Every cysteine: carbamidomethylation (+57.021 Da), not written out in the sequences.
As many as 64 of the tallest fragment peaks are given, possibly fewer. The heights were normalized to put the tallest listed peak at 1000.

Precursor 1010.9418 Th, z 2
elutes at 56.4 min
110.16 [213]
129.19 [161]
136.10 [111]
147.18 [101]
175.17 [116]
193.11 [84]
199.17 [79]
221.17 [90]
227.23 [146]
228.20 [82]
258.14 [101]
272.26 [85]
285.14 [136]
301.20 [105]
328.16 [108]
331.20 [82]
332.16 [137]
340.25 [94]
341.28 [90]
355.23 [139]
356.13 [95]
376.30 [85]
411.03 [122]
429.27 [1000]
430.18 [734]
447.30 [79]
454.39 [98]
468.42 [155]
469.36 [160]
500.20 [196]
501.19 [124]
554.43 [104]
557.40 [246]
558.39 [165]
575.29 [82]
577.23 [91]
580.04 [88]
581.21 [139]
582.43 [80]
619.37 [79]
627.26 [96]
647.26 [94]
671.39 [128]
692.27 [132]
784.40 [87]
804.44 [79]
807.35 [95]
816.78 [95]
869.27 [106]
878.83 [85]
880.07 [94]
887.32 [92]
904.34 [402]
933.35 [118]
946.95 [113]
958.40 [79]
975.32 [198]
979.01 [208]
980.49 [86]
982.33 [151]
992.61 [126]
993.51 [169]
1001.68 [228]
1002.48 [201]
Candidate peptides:
- HM(+15.99)QYDIELAPDDMNGQK [firm]
PTMs: oxidation on M2 | Elemental formula: C84H129N23O31S2 | Intensity explained: 30% | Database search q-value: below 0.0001 | Organism: Salmonella phage
Fragment assignments: imm Y at 136.10, y1 at 147.18, y2-NH3 at 258.14, b2 at 285.14, y3 at 332.16, y4-NH3 at 429.27, y5 at 577.23, y6 at 692.27, b6 at 804.44, y7 at 807.35, y8-NH3 at 887.32, y8 at 904.34, b7 at 933.35, y9-NH3 at 958.40, y9 at 975.32

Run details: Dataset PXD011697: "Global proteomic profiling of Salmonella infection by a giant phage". Source species: Salmonella phage SPN3US. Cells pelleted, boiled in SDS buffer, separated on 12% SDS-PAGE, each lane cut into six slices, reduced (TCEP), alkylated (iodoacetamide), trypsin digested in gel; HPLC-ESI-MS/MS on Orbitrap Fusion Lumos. Sample conditions: material: cells; medium: M9CA medium with glucose. Proteolytic enzyme: trypsin. The instrument used was Orbitrap Fusion Lumos. The fragment scans are low resolution (about ±0.5 m/z).